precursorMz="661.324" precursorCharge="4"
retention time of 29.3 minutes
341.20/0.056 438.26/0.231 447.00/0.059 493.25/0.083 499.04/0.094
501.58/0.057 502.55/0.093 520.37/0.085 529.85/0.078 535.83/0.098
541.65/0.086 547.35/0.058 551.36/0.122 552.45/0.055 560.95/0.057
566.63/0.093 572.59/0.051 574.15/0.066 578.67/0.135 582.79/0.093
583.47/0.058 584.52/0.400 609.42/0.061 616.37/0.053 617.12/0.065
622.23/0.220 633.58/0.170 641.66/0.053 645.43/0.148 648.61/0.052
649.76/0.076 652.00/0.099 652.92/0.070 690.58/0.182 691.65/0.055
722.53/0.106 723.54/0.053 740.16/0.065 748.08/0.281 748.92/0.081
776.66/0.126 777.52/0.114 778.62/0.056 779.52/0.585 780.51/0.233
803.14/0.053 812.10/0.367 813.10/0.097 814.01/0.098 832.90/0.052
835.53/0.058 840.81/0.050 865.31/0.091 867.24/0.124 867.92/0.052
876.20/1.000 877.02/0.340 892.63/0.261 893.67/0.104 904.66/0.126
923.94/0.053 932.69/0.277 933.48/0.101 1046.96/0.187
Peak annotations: 341.20 [y2+], 438.26 [y3+], 551.36 [y4+], 779.52 [y6+], 892.63 [y7+], 447.00 [y7++], 740.16 [y12++], 865.31 [y14++], 582.79 [b10++], 633.58 [b11++], 690.58 [b12++], 748.08 [b13++], 812.10 [b14++], 876.20 [b15++], 584.52 [b15+++], 932.69 [b16++], 552.45 [y4+ iso1], 780.51 [y6+ iso1], 893.67 [y7+ iso1]
Top hit: RGMMTTVHSYTNDQQILDLPH(+57.02)K 75% / another sequence or form 25%
Precursor neutral mass: 2641.267 Da

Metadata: Taxon: Bacillus subtilis subsp. subtilis str. 168. Sample conditions: strain: 168 trp+; material: cells (intracellular proteins); extract: Lys-C digest; method: LTQ Orbitrap Elite, CID. Peptides were fragmented with CID. Fragment tolerance: 0.5 m/z.